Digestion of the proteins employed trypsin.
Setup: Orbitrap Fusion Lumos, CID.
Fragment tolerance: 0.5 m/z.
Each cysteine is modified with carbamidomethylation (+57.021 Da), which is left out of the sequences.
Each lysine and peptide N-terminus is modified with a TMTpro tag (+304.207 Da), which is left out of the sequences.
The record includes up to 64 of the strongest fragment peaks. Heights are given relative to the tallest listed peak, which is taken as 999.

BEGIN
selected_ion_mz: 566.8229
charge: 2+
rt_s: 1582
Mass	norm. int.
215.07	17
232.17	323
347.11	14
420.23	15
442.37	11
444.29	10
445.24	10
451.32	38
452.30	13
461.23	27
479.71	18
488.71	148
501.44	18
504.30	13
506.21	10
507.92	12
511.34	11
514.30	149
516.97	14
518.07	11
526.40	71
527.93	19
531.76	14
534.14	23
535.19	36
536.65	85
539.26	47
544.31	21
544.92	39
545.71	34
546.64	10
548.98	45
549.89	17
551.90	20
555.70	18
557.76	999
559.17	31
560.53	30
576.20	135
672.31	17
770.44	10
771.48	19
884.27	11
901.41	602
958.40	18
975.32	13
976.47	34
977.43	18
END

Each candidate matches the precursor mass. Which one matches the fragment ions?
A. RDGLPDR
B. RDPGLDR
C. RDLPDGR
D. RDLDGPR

Choice C (RDLPDGR).

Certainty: 99%
Ions assigned:
| m/z | ion |
|---|---|
| 232.17 | y(2) |
| 461.23 | b(1) |
| 576.20 | b(2) |
| 901.41 | b(5) |
| 451.32 | b(5)^2 |
| 539.26 | y(5)-H2O |
| 559.17 | b(2)-NH3 |
| 557.76 | precursor-H2O^2 |